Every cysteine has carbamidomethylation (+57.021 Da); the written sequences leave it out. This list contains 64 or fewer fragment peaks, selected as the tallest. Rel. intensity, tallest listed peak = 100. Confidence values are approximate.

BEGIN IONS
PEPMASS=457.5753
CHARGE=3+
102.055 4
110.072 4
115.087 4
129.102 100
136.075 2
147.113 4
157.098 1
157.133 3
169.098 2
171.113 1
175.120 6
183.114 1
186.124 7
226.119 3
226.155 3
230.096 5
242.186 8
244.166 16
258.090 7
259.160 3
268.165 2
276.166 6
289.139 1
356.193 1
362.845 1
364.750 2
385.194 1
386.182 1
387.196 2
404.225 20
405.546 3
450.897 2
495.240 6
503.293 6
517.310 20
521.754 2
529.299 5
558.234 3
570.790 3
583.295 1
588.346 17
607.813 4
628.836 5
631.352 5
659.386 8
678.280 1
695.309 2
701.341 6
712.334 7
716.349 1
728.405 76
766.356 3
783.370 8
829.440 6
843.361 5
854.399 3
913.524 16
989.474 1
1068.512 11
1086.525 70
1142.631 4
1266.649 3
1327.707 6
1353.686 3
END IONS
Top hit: NNRPTEAALQTR, 99%
Theoretical neutral mass: 1369.7062 Da
Intensity explained: 22%
Cleavages seen: 10 of 11
Protein: Clathrin heavy chain (NEMVEDRAFT_v1g163153, A7RVC0)
Protein positions: 573-584
Organism: Nematostella vectensis
Precursor neutral mass: 1369.704 Da
Fragment annotation: y4 at 517.310; y3 at 404.225; y5 at 588.346; b7 at 783.370; y6 at 659.386; b6 at 712.334; y1 at 175.120; y2 at 276.166; y11++ at 628.836; E immonium at 102.055; y10 at 1142.631; y4++ at 259.160; b7-NH3 at 766.356; b8 at 854.399; b6-NH3 at 695.309; y3-NH3 at 387.196; b3 at 385.194; b5 at 583.295

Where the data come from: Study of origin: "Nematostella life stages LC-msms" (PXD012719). Material from Nematostella vectensis was analysed. Digestion was done with trypsin. The spectra were recorded on Q Exactive. Multiply charged fragments may be listed at their singly charged m/z, since the data were charge-deconvoluted.